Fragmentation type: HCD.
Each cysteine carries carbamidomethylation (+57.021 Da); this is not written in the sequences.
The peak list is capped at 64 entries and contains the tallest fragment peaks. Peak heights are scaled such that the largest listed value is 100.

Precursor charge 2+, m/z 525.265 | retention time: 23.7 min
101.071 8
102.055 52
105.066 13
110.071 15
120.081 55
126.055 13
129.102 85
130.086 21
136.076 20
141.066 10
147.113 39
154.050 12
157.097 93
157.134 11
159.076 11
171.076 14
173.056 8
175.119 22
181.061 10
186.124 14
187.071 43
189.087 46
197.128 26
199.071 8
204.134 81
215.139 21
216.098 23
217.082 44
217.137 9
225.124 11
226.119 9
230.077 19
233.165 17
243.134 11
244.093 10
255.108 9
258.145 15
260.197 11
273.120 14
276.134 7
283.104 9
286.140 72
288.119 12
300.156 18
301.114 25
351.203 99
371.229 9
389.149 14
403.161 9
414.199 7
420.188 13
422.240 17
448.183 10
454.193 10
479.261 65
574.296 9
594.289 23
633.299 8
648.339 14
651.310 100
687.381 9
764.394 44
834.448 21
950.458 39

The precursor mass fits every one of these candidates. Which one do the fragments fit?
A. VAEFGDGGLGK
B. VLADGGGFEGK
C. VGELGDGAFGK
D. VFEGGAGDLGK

C, sequence VGELGDGAFGK.

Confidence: confident
Ions assigned:
  102.055 E immonium
  120.081 F immonium
  129.102 a2
  130.086 y1-NH3
  147.113 y1
  157.097 b2
  159.076 int GE-CO
  173.056 int GD
  186.124 y2-H2O
  187.071 int GE
  204.134 y2
  215.139 int EL-CO
  225.124 int EL-H2O
  230.077 int GDG
  243.134 int EL
  244.093 int DGA
  258.145 a3
  276.134 int GAF
  286.140 b3
  300.156 int GEL
  301.114 int GDGA
  351.203 y3
  422.240 y4
  479.261 y5
  594.289 y6
  633.299 y7-H2O
  651.310 y7
  764.394 y8
  950.458 y10